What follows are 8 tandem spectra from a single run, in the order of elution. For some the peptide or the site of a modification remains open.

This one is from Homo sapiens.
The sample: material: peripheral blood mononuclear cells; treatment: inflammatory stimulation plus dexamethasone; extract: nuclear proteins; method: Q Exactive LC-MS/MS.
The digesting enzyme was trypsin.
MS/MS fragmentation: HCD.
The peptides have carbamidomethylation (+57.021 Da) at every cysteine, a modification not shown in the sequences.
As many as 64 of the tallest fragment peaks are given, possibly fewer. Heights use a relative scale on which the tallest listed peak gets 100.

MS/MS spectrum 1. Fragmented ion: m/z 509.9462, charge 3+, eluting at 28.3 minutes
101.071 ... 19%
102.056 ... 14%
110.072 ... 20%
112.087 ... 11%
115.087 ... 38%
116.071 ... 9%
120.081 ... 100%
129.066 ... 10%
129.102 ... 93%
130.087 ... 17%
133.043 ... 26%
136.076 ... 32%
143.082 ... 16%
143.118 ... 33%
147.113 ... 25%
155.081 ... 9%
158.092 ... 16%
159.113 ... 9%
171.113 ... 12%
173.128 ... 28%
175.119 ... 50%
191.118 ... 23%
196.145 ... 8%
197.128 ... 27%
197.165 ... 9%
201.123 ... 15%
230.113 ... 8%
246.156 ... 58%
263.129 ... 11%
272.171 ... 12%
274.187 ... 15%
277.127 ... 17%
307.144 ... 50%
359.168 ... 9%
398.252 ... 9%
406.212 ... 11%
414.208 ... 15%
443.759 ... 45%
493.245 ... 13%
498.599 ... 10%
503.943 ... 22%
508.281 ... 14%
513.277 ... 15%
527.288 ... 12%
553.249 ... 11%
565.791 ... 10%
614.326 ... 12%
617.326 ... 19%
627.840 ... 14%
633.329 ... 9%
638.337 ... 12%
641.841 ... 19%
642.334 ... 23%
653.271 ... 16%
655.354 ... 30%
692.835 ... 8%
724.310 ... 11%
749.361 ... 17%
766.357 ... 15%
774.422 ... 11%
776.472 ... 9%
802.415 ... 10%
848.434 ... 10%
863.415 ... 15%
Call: QLRDELRLEEAR (confident)
Formula: C63H110N22O22
Share of listed intensity explained: 27%
Backbone bonds with an ion: 6 of 11
Source protein: Transcriptional repressor p66-beta (GATAD2B, Q8WXI9)
Annotation:
101.071 ... 19% = a1
102.056 ... 14% = E immonium
110.072 ... 20% = ?
112.087 ... 11% = R-NH3 immonium
115.087 ... 38% = ?
116.071 ... 9% = ?
120.081 ... 100% = ?
129.066 ... 10% = ?
129.102 ... 93% = ?
130.087 ... 17% = ?
133.043 ... 26% = ?
136.076 ... 32% = ?
143.082 ... 16% = ?
143.118 ... 33% = ?
147.113 ... 25% = ?
155.081 ... 9% = ?
158.092 ... 16% = y1-NH3
159.113 ... 9% = ?
171.113 ... 12% = ?
173.128 ... 28% = ?
175.119 ... 50% = y1
191.118 ... 23% = b3-NH3^2
196.145 ... 8% = ?
197.128 ... 27% = ?
197.165 ... 9% = ?
201.123 ... 15% = ?
230.113 ... 8% = ?
246.156 ... 58% = y2
263.129 ... 11% = ?
272.171 ... 12% = ?
274.187 ... 15% = ?
277.127 ... 17% = ?
307.144 ... 50% = ?
359.168 ... 9% = ?
398.252 ... 9% = b3
406.212 ... 11% = ?
414.208 ... 15% = ?
443.759 ... 45% = y7^2
493.245 ... 13% = ?
498.599 ... 10% = ?
503.943 ... 22% = p-H2O^3
508.281 ... 14% = y8^2
513.277 ... 15% = b4
527.288 ... 12% = ?
553.249 ... 11% = ?
565.791 ... 10% = y9^2
614.326 ... 12% = ?
617.326 ... 19% = y5
627.840 ... 14% = ?
633.329 ... 9% = b10-NH3^2
638.337 ... 12% = ?
641.841 ... 19% = b10^2
642.334 ... 23% = ?
653.271 ... 16% = ?
655.354 ... 30% = ?
692.835 ... 8% = ?
724.310 ... 11% = ?
749.361 ... 17% = ?
766.357 ... 15% = ?
774.422 ... 11% = ?
776.472 ... 9% = ?
802.415 ... 10% = ?
848.434 ... 10% = ?
863.415 ... 15% = ?

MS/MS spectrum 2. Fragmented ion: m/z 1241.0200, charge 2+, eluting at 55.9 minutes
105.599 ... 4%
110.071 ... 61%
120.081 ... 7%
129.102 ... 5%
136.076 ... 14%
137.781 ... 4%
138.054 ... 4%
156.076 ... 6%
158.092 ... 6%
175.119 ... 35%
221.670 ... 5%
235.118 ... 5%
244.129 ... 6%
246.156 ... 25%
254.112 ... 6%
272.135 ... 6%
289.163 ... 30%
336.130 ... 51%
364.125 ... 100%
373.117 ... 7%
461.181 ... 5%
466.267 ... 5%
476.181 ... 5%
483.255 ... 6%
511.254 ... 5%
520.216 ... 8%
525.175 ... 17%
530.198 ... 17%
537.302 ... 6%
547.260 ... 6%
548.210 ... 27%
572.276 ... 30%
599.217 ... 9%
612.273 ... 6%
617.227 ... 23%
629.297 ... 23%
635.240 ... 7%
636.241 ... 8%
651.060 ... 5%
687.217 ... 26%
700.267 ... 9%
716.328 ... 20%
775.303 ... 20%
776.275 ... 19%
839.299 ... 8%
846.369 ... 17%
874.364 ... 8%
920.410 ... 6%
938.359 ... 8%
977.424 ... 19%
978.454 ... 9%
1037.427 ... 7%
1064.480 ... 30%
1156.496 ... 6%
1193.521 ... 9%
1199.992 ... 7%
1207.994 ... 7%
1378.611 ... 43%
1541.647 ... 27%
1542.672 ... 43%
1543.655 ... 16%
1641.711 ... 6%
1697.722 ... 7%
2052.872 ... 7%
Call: Q[+0.9840]DHPSSMGVYGQESGGFSGPGENR (fairly confident) or QDHPSSMGVYGQESGGFSGPGENR as its M+1 isotope (doubtful)
Formula: C102H149N31O40S
Share of listed intensity explained: 56%
Backbone bonds with an ion: 12 of 23
Source protein: RNA-binding protein EWS (EWSR1, Q01844)
Annotation under the best match:
105.599 ... 4% = ?
110.071 ... 61% = H immonium
120.081 ... 7% = F immonium
129.102 ... 5% = ?
136.076 ... 14% = Y immonium
137.781 ... 4% = ?
138.054 ... 4% = ?
156.076 ... 6% = ?
158.092 ... 6% = y1-NH3
175.119 ... 35% = y1
221.670 ... 5% = ?
235.118 ... 5% = internal HP
244.129 ... 6% = ?
246.156 ... 25% = ?
254.112 ... 6% = ?
272.135 ... 6% = y2-NH3
289.163 ... 30% = y2
336.130 ... 51% = ?
364.125 ... 100% = b3-H2O
373.117 ... 7% = ?
461.181 ... 5% = b4-H2O
466.267 ... 5% = ?
476.181 ... 5% = ?
483.255 ... 6% = ?
511.254 ... 5% = ?
520.216 ... 8% = ?
525.175 ... 17% = ?
530.198 ... 17% = ?
537.302 ... 6% = ?
547.260 ... 6% = ?
548.210 ... 27% = b5-H2O
572.276 ... 30% = y5
599.217 ... 9% = ?
612.273 ... 6% = y6-NH3
617.227 ... 23% = ?
629.297 ... 23% = y6
635.240 ... 7% = b6-H2O
636.241 ... 8% = b12-NH3^2
651.060 ... 5% = ?
687.217 ... 26% = ?
700.267 ... 9% = ?
716.328 ... 20% = y7
775.303 ... 20% = ?
776.275 ... 19% = ?
839.299 ... 8% = ?
846.369 ... 17% = y8-NH3
874.364 ... 8% = b17-H2O^2
920.410 ... 6% = y9
938.359 ... 8% = ?
977.424 ... 19% = y10
978.454 ... 9% = ?
1037.427 ... 7% = ?
1064.480 ... 30% = y11
1156.496 ... 6% = ?
1193.521 ... 9% = y12
1199.992 ... 7% = ?
1207.994 ... 7% = ?
1378.611 ... 43% = y14
1541.647 ... 27% = y15
1542.672 ... 43% = ?
1543.655 ... 16% = ?
1641.711 ... 6% = ?
1697.722 ... 7% = y17
2052.872 ... 7% = ?

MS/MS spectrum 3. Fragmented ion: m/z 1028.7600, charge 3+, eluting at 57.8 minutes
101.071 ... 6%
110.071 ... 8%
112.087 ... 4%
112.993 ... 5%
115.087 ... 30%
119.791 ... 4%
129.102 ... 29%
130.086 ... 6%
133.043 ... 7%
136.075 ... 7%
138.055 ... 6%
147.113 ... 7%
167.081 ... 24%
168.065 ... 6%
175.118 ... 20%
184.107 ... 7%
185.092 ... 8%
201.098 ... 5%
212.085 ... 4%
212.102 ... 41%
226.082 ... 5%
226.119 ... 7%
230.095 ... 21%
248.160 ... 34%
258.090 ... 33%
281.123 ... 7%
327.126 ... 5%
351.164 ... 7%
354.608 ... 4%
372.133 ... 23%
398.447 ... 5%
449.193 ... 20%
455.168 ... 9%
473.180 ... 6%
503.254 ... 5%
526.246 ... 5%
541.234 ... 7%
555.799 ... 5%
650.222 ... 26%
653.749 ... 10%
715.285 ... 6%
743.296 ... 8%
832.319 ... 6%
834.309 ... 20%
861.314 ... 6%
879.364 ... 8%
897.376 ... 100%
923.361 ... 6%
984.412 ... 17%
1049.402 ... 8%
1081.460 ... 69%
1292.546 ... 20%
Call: GDPCNTICCREDLNSPNPSPGGCYDTK (fairly confident)
Formula: C122H190N38O48S4
Share of listed intensity explained: 72%
Backbone bonds with an ion: 8 of 26
Source protein: Phospholipase B-like 1 (PLBD1, Q6P4A8)
Annotation:
101.071 ... 6% = ?
110.071 ... 8% = ?
112.087 ... 4% = R-NH3 immonium
112.993 ... 5% = ?
115.087 ... 30% = ?
119.791 ... 4% = ?
129.102 ... 29% = y1-H2O
130.086 ... 6% = y1-NH3
133.043 ... 7% = C(cam) immonium
136.075 ... 7% = Y immonium
138.055 ... 6% = ?
147.113 ... 7% = y1
167.081 ... 24% = internal SP-H2O
168.065 ... 6% = ?
175.118 ... 20% = ?
184.107 ... 7% = internal PN-CO
185.092 ... 8% = internal SP
201.098 ... 5% = ?
212.085 ... 4% = ?
212.102 ... 41% = internal PN
226.082 ... 5% = ?
226.119 ... 7% = ?
230.095 ... 21% = internal PC-CO
248.160 ... 34% = y2
258.090 ... 33% = internal PC
281.123 ... 7% = ?
327.126 ... 5% = ?
351.164 ... 7% = ?
354.608 ... 4% = ?
372.133 ... 23% = internal PCN
398.447 ... 5% = ?
449.193 ... 20% = y8^2
455.168 ... 9% = ?
473.180 ... 6% = internal PCNT
503.254 ... 5% = ?
526.246 ... 5% = y4
541.234 ... 7% = y10^2
555.799 ... 5% = ?
650.222 ... 26% = internal PGGCYD
653.749 ... 10% = ?
715.285 ... 6% = ?
743.296 ... 8% = y6
832.319 ... 6% = ?
834.309 ... 20% = ?
861.314 ... 6% = ?
879.364 ... 8% = y8-H2O
897.376 ... 100% = y8
923.361 ... 6% = ?
984.412 ... 17% = y9
1049.402 ... 8% = ?
1081.460 ... 69% = y10
1292.546 ... 20% = y12

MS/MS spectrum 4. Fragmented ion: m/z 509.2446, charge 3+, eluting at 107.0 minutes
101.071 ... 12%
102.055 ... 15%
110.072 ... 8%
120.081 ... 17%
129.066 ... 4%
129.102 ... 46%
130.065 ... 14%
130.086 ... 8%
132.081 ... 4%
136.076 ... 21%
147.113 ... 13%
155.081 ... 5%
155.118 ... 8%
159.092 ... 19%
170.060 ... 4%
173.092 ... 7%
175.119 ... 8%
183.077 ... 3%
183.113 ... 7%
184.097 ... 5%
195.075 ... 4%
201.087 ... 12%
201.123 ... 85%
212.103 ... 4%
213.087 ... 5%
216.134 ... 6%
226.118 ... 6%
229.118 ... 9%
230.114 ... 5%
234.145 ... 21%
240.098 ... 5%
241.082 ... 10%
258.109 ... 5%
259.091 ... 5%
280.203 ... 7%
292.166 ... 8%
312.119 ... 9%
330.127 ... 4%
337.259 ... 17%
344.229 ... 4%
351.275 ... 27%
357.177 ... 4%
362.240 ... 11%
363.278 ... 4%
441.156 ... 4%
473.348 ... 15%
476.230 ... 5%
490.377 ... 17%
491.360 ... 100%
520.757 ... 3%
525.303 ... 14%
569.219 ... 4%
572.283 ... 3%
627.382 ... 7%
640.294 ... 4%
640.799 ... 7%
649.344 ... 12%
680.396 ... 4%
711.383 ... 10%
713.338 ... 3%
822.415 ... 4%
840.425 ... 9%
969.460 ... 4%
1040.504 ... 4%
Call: N[+0.9840]LQEAEEWYKSK (confident)
Formula: C68H100N16O24
Share of listed intensity explained: 47%
Backbone bonds with an ion: 10 of 11
Annotation:
101.071 ... 12% = Q immonium
102.055 ... 15% = E immonium
110.072 ... 8% = ?
120.081 ... 17% = ?
129.066 ... 4% = ?
129.102 ... 46% = y1-H2O
130.065 ... 14% = ?
130.086 ... 8% = y1-NH3
132.081 ... 4% = ?
136.076 ... 21% = Y immonium
147.113 ... 13% = y1
155.081 ... 5% = ?
155.118 ... 8% = ?
159.092 ... 19% = W immonium
170.060 ... 4% = ?
173.092 ... 7% = ?
175.119 ... 8% = ?
183.077 ... 3% = ?
183.113 ... 7% = ?
184.097 ... 5% = ?
195.075 ... 4% = ?
201.087 ... 12% = ?
201.123 ... 85% = a2
212.103 ... 4% = ?
213.087 ... 5% = ?
216.134 ... 6% = y2-H2O
226.118 ... 6% = ?
229.118 ... 9% = b2
230.114 ... 5% = ?
234.145 ... 21% = y2
240.098 ... 5% = ?
241.082 ... 10% = ?
258.109 ... 5% = ?
259.091 ... 5% = ?
280.203 ... 7% = ?
292.166 ... 8% = ?
312.119 ... 9% = internal EAE-H2O
330.127 ... 4% = internal EAE
337.259 ... 17% = ?
344.229 ... 4% = y3-H2O
351.275 ... 27% = ?
357.177 ... 4% = b3
362.240 ... 11% = y3
363.278 ... 4% = ?
441.156 ... 4% = ?
473.348 ... 15% = ?
476.230 ... 5% = y7-H2O^2
490.377 ... 17% = ?
491.360 ... 100% = ?
520.757 ... 3% = y8^2
525.303 ... 14% = y4
569.219 ... 4% = ?
572.283 ... 3% = ?
627.382 ... 7% = ?
640.294 ... 4% = y10-H2O^2
640.799 ... 7% = y10-NH3^2
649.344 ... 12% = ?
680.396 ... 4% = ?
711.383 ... 10% = y5
713.338 ... 3% = ?
822.415 ... 4% = y6-H2O
840.425 ... 9% = y6
969.460 ... 4% = y7
1040.504 ... 4% = y8

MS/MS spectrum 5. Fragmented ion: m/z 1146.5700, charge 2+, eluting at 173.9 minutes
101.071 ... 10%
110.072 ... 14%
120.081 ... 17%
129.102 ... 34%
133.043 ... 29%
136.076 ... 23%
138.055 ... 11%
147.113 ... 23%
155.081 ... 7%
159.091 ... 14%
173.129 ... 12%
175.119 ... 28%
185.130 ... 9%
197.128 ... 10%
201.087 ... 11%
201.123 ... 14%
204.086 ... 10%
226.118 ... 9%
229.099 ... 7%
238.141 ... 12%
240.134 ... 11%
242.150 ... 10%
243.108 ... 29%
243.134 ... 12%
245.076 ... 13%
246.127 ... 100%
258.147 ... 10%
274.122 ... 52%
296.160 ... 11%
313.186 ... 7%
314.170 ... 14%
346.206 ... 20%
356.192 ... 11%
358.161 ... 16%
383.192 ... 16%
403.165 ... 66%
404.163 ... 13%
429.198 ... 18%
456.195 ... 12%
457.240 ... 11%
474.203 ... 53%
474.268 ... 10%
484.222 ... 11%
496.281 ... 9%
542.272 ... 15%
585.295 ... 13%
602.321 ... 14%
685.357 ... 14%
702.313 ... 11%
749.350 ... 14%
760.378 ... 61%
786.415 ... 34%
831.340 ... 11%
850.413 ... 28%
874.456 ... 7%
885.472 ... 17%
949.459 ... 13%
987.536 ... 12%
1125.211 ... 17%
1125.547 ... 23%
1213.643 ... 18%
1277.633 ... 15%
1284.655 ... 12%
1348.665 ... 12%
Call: CIEALDELASLQVTM[+15.9949]QQAQK (confident)
Formula: C95H162N26O35S2
Share of listed intensity explained: 62%
Backbone bonds with an ion: 14 of 19
Source protein: PC4 and SFRS1-interacting protein (PSIP1, O75475)
Annotation:
101.071 ... 10% = Q immonium
110.072 ... 14% = ?
120.081 ... 17% = ?
129.102 ... 34% = y1-H2O
133.043 ... 29% = a1
136.076 ... 23% = ?
138.055 ... 11% = ?
147.113 ... 23% = y1
155.081 ... 7% = ?
159.091 ... 14% = ?
173.129 ... 12% = internal SL-CO
175.119 ... 28% = ?
185.130 ... 9% = ?
197.128 ... 10% = ?
201.087 ... 11% = internal EA
201.123 ... 14% = internal SL
204.086 ... 10% = ?
226.118 ... 9% = ?
229.099 ... 7% = ?
238.141 ... 12% = ?
240.134 ... 11% = ?
242.150 ... 10% = internal LQ
243.108 ... 29% = ?
243.134 ... 12% = internal IE
245.076 ... 13% = internal DE
246.127 ... 100% = a2
258.147 ... 10% = y2-NH3
274.122 ... 52% = b2
296.160 ... 11% = internal IEA-H2O
313.186 ... 7% = ?
314.170 ... 14% = internal IEA
346.206 ... 20% = y3
356.192 ... 11% = ?
358.161 ... 16% = internal LDE
383.192 ... 16% = ?
403.165 ... 66% = b3
404.163 ... 13% = ?
429.198 ... 18% = internal EALD
456.195 ... 12% = b4-H2O
457.240 ... 11% = y4-NH3
474.203 ... 53% = b4
474.268 ... 10% = y4
484.222 ... 11% = ?
496.281 ... 9% = ?
542.272 ... 15% = ?
585.295 ... 13% = y5-NH3
602.321 ... 14% = y5
685.357 ... 14% = y6-CH4SO
702.313 ... 11% = b6
749.350 ... 14% = y6
760.378 ... 61% = ?
786.415 ... 34% = ?
831.340 ... 11% = b7
850.413 ... 28% = y7
874.456 ... 7% = ?
885.472 ... 17% = y8-CH4SO
949.459 ... 13% = y8
987.536 ... 12% = ?
1125.211 ... 17% = ?
1125.547 ... 23% = ?
1213.643 ... 18% = y11-CH4SO
1277.633 ... 15% = y11
1284.655 ... 12% = ?
1348.665 ... 12% = y12

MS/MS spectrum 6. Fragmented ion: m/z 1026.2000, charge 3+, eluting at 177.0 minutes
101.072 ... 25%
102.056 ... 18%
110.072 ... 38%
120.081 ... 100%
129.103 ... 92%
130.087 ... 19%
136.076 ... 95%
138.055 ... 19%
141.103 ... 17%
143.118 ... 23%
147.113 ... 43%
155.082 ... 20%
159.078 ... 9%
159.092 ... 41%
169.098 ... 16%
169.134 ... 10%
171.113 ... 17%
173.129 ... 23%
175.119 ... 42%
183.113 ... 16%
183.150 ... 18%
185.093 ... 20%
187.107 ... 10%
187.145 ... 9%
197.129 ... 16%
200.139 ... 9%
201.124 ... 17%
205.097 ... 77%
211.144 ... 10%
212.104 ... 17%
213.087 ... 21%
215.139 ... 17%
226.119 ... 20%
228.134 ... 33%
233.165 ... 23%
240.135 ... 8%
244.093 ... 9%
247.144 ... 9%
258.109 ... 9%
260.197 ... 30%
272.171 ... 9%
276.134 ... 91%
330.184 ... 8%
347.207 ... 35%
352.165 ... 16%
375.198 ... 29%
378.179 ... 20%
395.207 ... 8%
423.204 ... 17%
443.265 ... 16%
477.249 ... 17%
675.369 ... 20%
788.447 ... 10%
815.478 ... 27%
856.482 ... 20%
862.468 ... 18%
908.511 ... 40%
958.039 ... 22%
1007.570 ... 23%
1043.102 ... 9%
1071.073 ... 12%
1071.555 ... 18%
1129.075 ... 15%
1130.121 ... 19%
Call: FGAVFLWDSGSSVGEITGHNKVINSVDIK (fairly confident)
Formula: C139H214N36O43
Share of listed intensity explained: 44%
Backbone bonds with an ion: 9 of 28
Source protein: WD repeat-containing protein 1 (WDR1, O75083)
Annotation:
101.072 ... 25% = ?
102.056 ... 18% = E immonium
110.072 ... 38% = H immonium
120.081 ... 100% = F immonium
129.103 ... 92% = y1-H2O
130.087 ... 19% = y1-NH3
136.076 ... 95% = ?
138.055 ... 19% = ?
141.103 ... 17% = ?
143.118 ... 23% = ?
147.113 ... 43% = y1
155.082 ... 20% = ?
159.078 ... 9% = ?
159.092 ... 41% = W immonium
169.098 ... 16% = ?
169.134 ... 10% = ?
171.113 ... 17% = ?
173.129 ... 23% = ?
175.119 ... 42% = ?
183.113 ... 16% = ?
183.150 ... 18% = ?
185.093 ... 20% = ?
187.107 ... 10% = ?
187.145 ... 9% = ?
197.129 ... 16% = ?
200.139 ... 9% = ?
201.124 ... 17% = ?
205.097 ... 77% = b2
211.144 ... 10% = ?
212.104 ... 17% = ?
213.087 ... 21% = ?
215.139 ... 17% = ?
226.119 ... 20% = ?
228.134 ... 33% = internal GAV
233.165 ... 23% = ?
240.135 ... 8% = ?
244.093 ... 9% = ?
247.144 ... 9% = ?
258.109 ... 9% = ?
260.197 ... 30% = y2
272.171 ... 9% = ?
276.134 ... 91% = b3
330.184 ... 8% = ?
347.207 ... 35% = a4
352.165 ... 16% = ?
375.198 ... 29% = b4
378.179 ... 20% = ?
395.207 ... 8% = ?
423.204 ... 17% = ?
443.265 ... 16% = ?
477.249 ... 17% = ?
675.369 ... 20% = y6
788.447 ... 10% = y7
815.478 ... 27% = ?
856.482 ... 20% = ?
862.468 ... 18% = y16^2
908.511 ... 40% = ?
958.039 ... 22% = ?
1007.570 ... 23% = ?
1043.102 ... 9% = ?
1071.073 ... 12% = y21^2
1071.555 ... 18% = ?
1129.075 ... 15% = ?
1130.121 ... 19% = ?

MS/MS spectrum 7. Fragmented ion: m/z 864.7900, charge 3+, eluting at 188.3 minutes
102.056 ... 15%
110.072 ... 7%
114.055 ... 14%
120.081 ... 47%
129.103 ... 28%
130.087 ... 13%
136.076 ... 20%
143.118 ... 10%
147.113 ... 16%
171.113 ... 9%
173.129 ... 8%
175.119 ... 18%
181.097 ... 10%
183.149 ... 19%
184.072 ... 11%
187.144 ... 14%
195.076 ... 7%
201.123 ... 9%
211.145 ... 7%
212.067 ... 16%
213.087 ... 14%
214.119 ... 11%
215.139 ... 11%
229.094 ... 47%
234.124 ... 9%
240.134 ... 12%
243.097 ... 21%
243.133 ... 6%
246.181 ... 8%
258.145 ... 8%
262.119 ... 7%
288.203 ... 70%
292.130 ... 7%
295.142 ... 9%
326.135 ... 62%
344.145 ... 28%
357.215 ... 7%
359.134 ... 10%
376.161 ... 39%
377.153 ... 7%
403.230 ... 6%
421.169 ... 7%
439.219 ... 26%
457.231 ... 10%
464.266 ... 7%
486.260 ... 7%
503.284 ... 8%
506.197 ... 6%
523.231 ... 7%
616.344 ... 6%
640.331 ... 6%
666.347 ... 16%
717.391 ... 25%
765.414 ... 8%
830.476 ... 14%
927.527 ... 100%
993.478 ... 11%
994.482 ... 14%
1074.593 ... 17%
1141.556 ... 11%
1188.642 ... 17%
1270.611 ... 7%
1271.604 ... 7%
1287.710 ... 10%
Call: NNFFVEKNPTIVNFPITNVDLR as its M+1 isotope (tentative) or NNFFVEKN[+0.9840]PTIVNFPITNVDLR (doubtful)
Source protein: Ubiquitin carboxyl-terminal hydrolase 39 (USP39, Q53GS9)
Annotation under the best match:
102.056 ... 15% = E immonium
110.072 ... 7% = ?
114.055 ... 14% = ?
120.081 ... 47% = F immonium
129.103 ... 28% = ?
130.087 ... 13% = ?
136.076 ... 20% = ?
143.118 ... 10% = ?
147.113 ... 16% = ?
171.113 ... 9% = ?
173.129 ... 8% = ?
175.119 ... 18% = y1
181.097 ... 10% = ?
183.149 ... 19% = internal PI-CO
184.072 ... 11% = ?
187.144 ... 14% = internal TI-CO
195.076 ... 7% = ?
201.123 ... 9% = ?
211.145 ... 7% = internal PI
212.067 ... 16% = b2-NH3
213.087 ... 14% = ?
214.119 ... 11% = internal VN
215.139 ... 11% = internal TI
229.094 ... 47% = b2
234.124 ... 9% = internal NF-CO
240.134 ... 12% = internal EK-H2O
243.097 ... 21% = ?
243.133 ... 6% = ?
246.181 ... 8% = ?
258.145 ... 8% = internal EK
262.119 ... 7% = internal NF
288.203 ... 70% = y2
292.130 ... 7% = ?
295.142 ... 9% = internal FF
326.135 ... 62% = ?
344.145 ... 28% = ?
357.215 ... 7% = internal VEK
359.134 ... 10% = b3-NH3
376.161 ... 39% = b3
377.153 ... 7% = ?
403.230 ... 6% = y3
421.169 ... 7% = ?
439.219 ... 26% = ?
457.231 ... 10% = ?
464.266 ... 7% = y8^2
486.260 ... 7% = ?
503.284 ... 8% = ?
506.197 ... 6% = ?
523.231 ... 7% = b4
616.344 ... 6% = y5
640.331 ... 6% = internal PITNVD
666.347 ... 16% = ?
717.391 ... 25% = y6
765.414 ... 8% = ?
830.476 ... 14% = y7
927.527 ... 100% = y8
993.478 ... 11% = b8
994.482 ... 14% = b8 M+1
1074.593 ... 17% = y9
1141.556 ... 11% = ?
1188.642 ... 17% = y10
1270.611 ... 7% = ?
1271.604 ... 7% = ?
1287.710 ... 10% = y11

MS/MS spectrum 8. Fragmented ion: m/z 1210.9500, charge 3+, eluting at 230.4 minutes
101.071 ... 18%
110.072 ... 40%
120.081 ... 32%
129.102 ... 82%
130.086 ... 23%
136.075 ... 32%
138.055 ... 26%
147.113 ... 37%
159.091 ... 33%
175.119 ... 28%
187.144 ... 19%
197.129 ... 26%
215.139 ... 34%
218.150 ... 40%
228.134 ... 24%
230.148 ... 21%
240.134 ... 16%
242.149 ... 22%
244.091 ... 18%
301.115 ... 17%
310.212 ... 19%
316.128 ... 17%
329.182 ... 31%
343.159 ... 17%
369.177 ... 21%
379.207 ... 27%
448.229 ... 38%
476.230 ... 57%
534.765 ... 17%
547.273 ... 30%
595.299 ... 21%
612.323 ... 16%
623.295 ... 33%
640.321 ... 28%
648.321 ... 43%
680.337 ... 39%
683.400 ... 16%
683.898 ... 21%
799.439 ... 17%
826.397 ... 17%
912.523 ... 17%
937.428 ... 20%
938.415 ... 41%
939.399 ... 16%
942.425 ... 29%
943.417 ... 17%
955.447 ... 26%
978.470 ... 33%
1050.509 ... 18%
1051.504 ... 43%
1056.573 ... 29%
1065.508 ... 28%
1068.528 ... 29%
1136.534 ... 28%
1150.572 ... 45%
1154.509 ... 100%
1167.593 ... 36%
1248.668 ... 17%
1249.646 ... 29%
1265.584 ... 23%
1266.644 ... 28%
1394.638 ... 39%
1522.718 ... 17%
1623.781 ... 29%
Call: QLNHFWEIVVQDGITLITKEEASGSSVTAEEAK as its M+1 isotope (fairly confident)
Formula: C160H253N41O55
Share of listed intensity explained: 71%
Backbone bonds with an ion: 19 of 32
Source protein: X-ray repair cross-complementing protein 5 (XRCC5, P13010)
Annotation:
101.071 ... 18% = a1
110.072 ... 40% = H immonium
120.081 ... 32% = F immonium
129.102 ... 82% = y1-H2O
130.086 ... 23% = y1-NH3
136.075 ... 32% = ?
138.055 ... 26% = ?
147.113 ... 37% = y1
159.091 ... 33% = W immonium
175.119 ... 28% = ?
187.144 ... 19% = internal IT-CO
197.129 ... 26% = internal IT-H2O
215.139 ... 34% = internal IT
218.150 ... 40% = y2
228.134 ... 24% = internal LN
230.148 ... 21% = internal TK
240.134 ... 16% = ?
242.149 ... 22% = b2
244.091 ... 18% = internal QD
301.115 ... 17% = internal QDG
310.212 ... 19% = ?
316.128 ... 17% = internal WE
329.182 ... 31% = y3-H2O
343.159 ... 17% = internal VQD
369.177 ... 21% = ?
379.207 ... 27% = ?
448.229 ... 38% = ?
476.230 ... 57% = y4
534.765 ... 17% = b8^2
547.273 ... 30% = y5
595.299 ... 21% = ?
612.323 ... 16% = a5
623.295 ... 33% = b5-NH3
640.321 ... 28% = b5
648.321 ... 43% = y6
680.337 ... 39% = ?
683.400 ... 16% = ?
683.898 ... 21% = ?
799.439 ... 17% = ?
826.397 ... 17% = b6
912.523 ... 17% = ?
937.428 ... 20% = b7-H2O
938.415 ... 41% = b7-NH3
939.399 ... 16% = ?
942.425 ... 29% = ?
943.417 ... 17% = ?
955.447 ... 26% = b7
978.470 ... 33% = y10
1050.509 ... 18% = b8-H2O
1051.504 ... 43% = b8-NH3
1056.573 ... 29% = ?
1065.508 ... 28% = y11
1068.528 ... 29% = b8
1136.534 ... 28% = y12
1150.572 ... 45% = b9-NH3
1154.509 ... 100% = ?
1167.593 ... 36% = b9
1248.668 ... 17% = b10-H2O
1249.646 ... 29% = b10-NH3
1265.584 ... 23% = y13
1266.644 ... 28% = b10
1394.638 ... 39% = y14
1522.718 ... 17% = y15
1623.781 ... 29% = y16